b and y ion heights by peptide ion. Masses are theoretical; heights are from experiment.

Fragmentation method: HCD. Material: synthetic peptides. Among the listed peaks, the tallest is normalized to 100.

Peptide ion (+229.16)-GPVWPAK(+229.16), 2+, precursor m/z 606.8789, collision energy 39
> m/z 287.192, Int. 22.0 <b1>
> m/z 376.276, Int. 24.0 <y1>
> m/z 384.244, Int. 4.0 <b2>
> m/z 447.313, Int. 6.0 <y2>
> m/z 483.313, Int. 37.0 <b3>
> m/z 544.366, Int. 100.0 <y3>
> m/z 669.392, Int. 40.0 <b4>
> m/z 730.445, Int. 28.0 <y4>
> m/z 766.445, Int. 2.0 <b5>
> m/z 829.513, Int. 3.0 <y5>
> m/z 837.482, Int. 5.0 <b6>
> m/z 926.566, Int. 13.0 <y6>

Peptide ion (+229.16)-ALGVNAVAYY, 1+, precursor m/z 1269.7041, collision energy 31
> m/z 301.207, Int. 19.0 <b1>
> m/z 345.145, Int. 1.0 <y2>
> m/z 414.291, Int. 19.0 <b2>
> m/z 471.313, Int. 32.0 <b3>
> m/z 570.381, Int. 36.0 <b4>
> m/z 684.424, Int. 65.0 <b5>
> m/z 755.461, Int. 100.0 <b6>
> m/z 854.530, Int. 81.0 <b7>
> m/z 925.567, Int. 65.0 <b8>
> m/z 1088.630, Int. 24.0 <b9>

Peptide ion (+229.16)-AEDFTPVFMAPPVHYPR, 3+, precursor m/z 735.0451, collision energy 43
> m/z 175.119, Int. 11.0 <y1>
> m/z 272.172, Int. 28.0 <y2>
> m/z 286.651, Int. 15.0 <y4^2+>
> m/z 301.207, Int. 12.0 <b1>
> m/z 336.185, Int. 3.0 <y5^2+>
> m/z 384.711, Int. 13.0 <y6^2+>
> m/z 430.250, Int. 14.0 <b2>
> m/z 433.238, Int. 21.0 <y7^2+>
> m/z 435.235, Int. 17.0 <y3>
> m/z 545.277, Int. 100.0 <b3>
> m/z 572.294, Int. 21.0 <y4>
> m/z 671.362, Int. 8.0 <y5>
> m/z 692.345, Int. 44.0 <b4>
> m/z 768.415, Int. 32.0 <y6>
> m/z 793.393, Int. 76.0 <b5>
> m/z 865.468, Int. 55.0 <y7>
> m/z 890.446, Int. 6.0 <b6>
> m/z 936.505, Int. 14.0 <y8>
> m/z 989.514, Int. 26.0 <b7>
> m/z 1067.546, Int. 10.0 <y9>
> m/z 1136.583, Int. 6.0 <b8>
> m/z 1214.614, Int. 9.0 <y10>
> m/z 1410.735, Int. 1.0 <y12>